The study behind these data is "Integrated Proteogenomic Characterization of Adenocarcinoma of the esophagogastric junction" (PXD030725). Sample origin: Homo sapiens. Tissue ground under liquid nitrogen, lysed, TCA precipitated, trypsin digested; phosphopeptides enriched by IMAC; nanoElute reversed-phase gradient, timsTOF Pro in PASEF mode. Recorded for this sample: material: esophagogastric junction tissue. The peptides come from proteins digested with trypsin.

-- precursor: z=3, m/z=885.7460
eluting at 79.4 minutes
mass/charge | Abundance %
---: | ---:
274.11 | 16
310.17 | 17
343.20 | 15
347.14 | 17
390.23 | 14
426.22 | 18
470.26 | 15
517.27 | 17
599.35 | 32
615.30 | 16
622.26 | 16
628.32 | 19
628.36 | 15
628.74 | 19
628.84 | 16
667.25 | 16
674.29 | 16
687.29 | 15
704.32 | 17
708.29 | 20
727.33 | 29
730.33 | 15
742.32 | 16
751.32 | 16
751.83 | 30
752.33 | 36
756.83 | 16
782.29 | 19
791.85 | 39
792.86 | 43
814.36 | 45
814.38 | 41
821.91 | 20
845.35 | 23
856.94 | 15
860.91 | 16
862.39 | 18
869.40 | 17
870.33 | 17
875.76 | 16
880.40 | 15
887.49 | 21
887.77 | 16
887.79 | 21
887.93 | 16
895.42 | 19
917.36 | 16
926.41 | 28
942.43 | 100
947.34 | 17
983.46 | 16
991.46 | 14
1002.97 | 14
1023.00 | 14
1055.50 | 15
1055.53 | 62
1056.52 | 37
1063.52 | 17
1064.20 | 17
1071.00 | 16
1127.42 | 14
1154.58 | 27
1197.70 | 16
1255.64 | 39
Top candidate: SAMGAGFC(cam)YINDLTVIQSTQGMYK [90%]
Monoisotopic mass: 2654.2179 Da
Share of listed intensity explained: 27%
Backbone bonds with an ion: 10 of 23
Organism: Homo sapiens
Measured neutral mass: 2654.216 Da
Residues the ladder does not order: S1-G4, A5-F7, Y9-L13, T19-M22, Y23-K24
Identified fragments: y2 (310.17), b4 (347.14), b7 (622.26), y11²⁺ (628.32), y6 (727.33), b8 (782.29), y7 (814.38), y8 (942.43), y9 (1055.53), y10 (1154.58), y11 (1255.64)